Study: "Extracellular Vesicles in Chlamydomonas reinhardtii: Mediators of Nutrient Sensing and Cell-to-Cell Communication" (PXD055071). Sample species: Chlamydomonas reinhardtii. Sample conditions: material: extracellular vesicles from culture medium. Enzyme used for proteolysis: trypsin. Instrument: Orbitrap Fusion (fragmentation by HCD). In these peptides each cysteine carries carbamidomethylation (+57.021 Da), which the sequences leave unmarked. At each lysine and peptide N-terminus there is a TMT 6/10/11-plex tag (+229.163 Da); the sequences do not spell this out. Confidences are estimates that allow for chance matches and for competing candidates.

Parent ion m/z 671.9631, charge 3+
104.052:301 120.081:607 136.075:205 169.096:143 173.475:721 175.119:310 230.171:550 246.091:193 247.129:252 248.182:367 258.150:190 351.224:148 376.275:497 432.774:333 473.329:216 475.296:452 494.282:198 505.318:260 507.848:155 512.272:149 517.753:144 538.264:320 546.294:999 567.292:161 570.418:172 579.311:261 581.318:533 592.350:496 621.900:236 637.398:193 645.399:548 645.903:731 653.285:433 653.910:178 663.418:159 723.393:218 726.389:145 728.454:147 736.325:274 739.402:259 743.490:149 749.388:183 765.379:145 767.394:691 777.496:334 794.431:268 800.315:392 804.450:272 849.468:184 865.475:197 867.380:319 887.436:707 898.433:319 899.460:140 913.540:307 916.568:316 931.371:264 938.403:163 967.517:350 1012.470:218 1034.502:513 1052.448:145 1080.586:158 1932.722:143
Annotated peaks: 175.119 -> y1 +R, 538.264 -> y4 +SFE, 653.285 -> y5 +D, 800.315 -> y6 +M[Oxidation], 931.371 -> y7 +M, 494.282 -> b2 +YT, 581.318 -> b3 +S, 767.394 -> b4 +W, 898.433 -> b5 +M, 1012.470 -> b6 +N, 736.325 -> y6-CH4SO, 938.403 -> y8-CH4SO, 1052.448 -> y9-CH4SO, 749.388 -> b4-H2O, 739.402 -> a4, 104.052 -> imm(M), 120.081 -> imm(F), 136.075 -> imm(Y), 230.171 -> cleaved tag
Proposed sequence: YTSWMNAMM[Oxidation]DSFER, 0.80; alternatively YTSWMNAM[Oxidation]MDSFER, 0.20